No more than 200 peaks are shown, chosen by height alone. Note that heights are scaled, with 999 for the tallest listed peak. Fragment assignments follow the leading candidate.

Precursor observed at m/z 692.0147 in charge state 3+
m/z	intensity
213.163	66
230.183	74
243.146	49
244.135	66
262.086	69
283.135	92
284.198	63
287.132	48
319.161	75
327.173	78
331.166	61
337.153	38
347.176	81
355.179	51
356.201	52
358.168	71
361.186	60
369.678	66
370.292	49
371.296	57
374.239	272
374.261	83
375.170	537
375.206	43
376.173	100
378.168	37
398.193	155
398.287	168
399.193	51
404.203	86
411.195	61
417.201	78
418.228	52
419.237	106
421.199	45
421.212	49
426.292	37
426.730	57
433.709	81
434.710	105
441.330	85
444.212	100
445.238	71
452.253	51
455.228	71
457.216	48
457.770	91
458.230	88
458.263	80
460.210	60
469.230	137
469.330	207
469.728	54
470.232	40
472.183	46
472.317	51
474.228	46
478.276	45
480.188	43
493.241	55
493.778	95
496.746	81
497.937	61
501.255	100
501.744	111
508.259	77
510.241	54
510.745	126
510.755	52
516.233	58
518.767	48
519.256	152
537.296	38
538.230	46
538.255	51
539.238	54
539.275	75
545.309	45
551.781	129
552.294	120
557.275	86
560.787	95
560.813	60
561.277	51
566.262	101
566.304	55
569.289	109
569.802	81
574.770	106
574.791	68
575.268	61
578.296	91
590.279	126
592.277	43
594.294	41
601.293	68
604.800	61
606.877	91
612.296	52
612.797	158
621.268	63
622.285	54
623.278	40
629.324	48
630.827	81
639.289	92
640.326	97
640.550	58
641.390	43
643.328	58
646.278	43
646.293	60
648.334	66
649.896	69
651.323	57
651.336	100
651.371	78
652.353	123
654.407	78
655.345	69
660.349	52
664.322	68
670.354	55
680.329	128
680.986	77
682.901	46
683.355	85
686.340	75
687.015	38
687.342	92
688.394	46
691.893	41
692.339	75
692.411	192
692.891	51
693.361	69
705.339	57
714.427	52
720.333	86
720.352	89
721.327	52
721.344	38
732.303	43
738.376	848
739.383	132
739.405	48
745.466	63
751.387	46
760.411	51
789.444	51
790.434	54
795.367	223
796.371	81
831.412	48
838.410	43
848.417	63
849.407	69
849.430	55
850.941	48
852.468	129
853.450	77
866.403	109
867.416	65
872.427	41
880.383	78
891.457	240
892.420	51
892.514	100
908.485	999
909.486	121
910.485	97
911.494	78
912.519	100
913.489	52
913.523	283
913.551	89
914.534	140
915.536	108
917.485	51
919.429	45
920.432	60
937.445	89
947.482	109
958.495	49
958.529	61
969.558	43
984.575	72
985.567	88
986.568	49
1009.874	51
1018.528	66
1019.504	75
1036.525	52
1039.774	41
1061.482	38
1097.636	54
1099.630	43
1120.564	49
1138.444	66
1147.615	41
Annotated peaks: 243.146: y2-H2O; 262.086: b2; 287.132: int(TQG); 347.176: a3; 358.168: int(ATQG); 361.186: y6-NH3 2+; 374.239: y3; 375.170: b3; 376.173: b3 isotope; 518.767: y9 2+; 537.296: y4; 538.230: b4; 560.787: y10-NH3 2+; 569.289: y10 2+; 621.268: b5-H2O; 639.289: b5; 640.326: y12 2+; 651.336: y5; 686.340: p-NH3 3+; 720.333: b6-H2O; 720.352: y6-H2O; 721.327: b6-NH3; 738.376: y6; 739.383: y6 isotope; 795.367: b7; 796.371: b7 isotope; 838.410: a8; 866.403: b8; 891.457: y8-NH3; 908.485: y8; 909.486: y8 isotope; 910.485: y8 2nd isotope; 911.494: y8 3rd isotope; 919.429: b9-H2O; 920.432: b9-NH3; 937.445: b9; 1018.528: y9-H2O; 1019.504: y9-NH3; 1036.525: y9; 1120.564: y10-NH3
Proposed peptide: M[+15.9949]NIYTVGAATQGLSNYLNK
Confidence in the match: 0.99
Elemental formula: C90H144N24O30S | Theoretical neutral mass: 2073.0201 Da | Error: +1.1 ppm | Share of listed intensity explained: 33% | Bonds covered: 13 of 18 | Precursor neutral mass: 2073.022 Da | Residues whose order the peaks leave open: M1-N2, V6-G7, G12-L13, L17-K19

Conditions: Proteolytic enzyme: trypsin. The spectra were recorded on timsTOF Pro.